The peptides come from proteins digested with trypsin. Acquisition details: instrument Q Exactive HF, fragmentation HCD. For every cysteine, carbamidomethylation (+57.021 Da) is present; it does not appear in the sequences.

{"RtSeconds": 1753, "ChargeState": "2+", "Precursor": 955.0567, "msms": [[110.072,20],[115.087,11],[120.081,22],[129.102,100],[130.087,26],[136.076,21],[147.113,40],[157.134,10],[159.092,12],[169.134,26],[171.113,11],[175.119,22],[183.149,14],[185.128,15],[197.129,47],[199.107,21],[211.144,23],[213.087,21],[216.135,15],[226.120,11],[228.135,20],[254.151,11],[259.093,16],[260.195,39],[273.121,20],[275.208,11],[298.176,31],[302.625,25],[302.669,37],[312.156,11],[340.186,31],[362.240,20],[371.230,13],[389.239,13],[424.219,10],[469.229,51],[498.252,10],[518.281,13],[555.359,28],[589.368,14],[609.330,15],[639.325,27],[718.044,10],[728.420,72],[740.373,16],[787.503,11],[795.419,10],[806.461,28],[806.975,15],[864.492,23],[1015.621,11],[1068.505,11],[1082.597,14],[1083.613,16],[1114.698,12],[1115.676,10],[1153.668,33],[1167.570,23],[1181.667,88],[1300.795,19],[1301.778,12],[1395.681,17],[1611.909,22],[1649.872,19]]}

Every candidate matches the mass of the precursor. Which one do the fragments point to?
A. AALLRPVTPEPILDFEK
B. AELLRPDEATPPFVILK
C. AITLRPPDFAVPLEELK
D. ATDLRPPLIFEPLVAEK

AITLRPPDFAVPLEELK, candidate C.

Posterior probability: 90%
Peak labels: {"imm F": 120.081, "y1-H2O": 129.102, "y1-NH3": 130.087, "y1": 147.113, "a2": 157.134, "b2": 185.128, "y2": 260.195, "int(PLE)": 340.186, "y3-H2O": 371.230, "y3": 389.239, "int(PLEE)": 469.229, "y4": 518.281, "b5": 555.359, "y6": 728.420, "b8": 864.492, "b10": 1082.597, "a11": 1153.668, "b11": 1181.667, "b15": 1649.872}